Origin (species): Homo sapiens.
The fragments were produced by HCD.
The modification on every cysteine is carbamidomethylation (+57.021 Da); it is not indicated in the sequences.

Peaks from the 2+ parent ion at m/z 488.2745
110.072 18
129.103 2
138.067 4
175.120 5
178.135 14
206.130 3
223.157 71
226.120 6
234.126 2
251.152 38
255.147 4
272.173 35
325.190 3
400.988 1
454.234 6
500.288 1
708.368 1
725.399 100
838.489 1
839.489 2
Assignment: HIPQVEPR
Assignment confidence: high
Modifications: none
Molecular formula: C43H70N14O12
Bonds covered: 5 of 7
Precursor neutral mass: 974.534 Da
Fragment matches: y1 at 175.120, y2 at 272.173, y4 at 500.288, y6 at 725.399, y7 at 838.489, b2 at 251.152, y2-17 at 255.147, y6-17 at 708.368, a2 at 223.157, internal-PQ at 226.120, internal-PQV at 325.190, internal-PQVE at 454.234, imm(H) at 110.072